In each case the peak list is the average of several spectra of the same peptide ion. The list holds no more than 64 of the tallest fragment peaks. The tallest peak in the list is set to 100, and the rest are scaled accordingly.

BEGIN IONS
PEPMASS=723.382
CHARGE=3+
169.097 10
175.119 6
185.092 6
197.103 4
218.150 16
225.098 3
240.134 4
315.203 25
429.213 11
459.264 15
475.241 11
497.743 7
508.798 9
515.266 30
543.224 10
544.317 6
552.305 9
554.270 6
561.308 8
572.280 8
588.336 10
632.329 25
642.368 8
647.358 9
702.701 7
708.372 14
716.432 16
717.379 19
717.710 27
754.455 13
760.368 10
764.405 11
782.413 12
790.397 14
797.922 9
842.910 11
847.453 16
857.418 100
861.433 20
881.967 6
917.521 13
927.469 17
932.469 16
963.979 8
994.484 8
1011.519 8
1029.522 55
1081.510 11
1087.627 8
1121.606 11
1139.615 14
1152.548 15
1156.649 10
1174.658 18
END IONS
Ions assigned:
- y(2), 218.150
- y(5), 588.336
- y(7), 790.397
- y(8), 861.433
- y(9), 932.469
- y(10), 1029.522
- y(10)++, 515.266
- b(5), 572.280
- b(7), 782.413
- b(11), 1139.615
- b(17)++, 847.453
- b(20)++, 1011.519
- b(5)-H2O, 554.270
- b(7)-H2O, 764.405
- b(11)-H2O, 1121.606
- b(11)-H2O++, 561.308
- precursor-H2O+++, 717.379
- precursor-NH3+++, 717.710
- int. PA, 169.097
- int. PAA, 240.134
Match: ETANRPLKGATPAASDIQEAK
Confidence in the match: very high
PTMs: none
Formula: C91H154N28O33
Calculated monoisotopic mass: 2167.1233 Da
Explained intensity: 41%
From protein: Proline/betaine transporter (proP, P0C0L7)
Residues whose order the peaks leave open: E1-R5, P6-L7, K8-T11, S15-D16, Q18-E19

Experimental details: This one is from Escherichia coli. MS2 fragmentation method: HCD.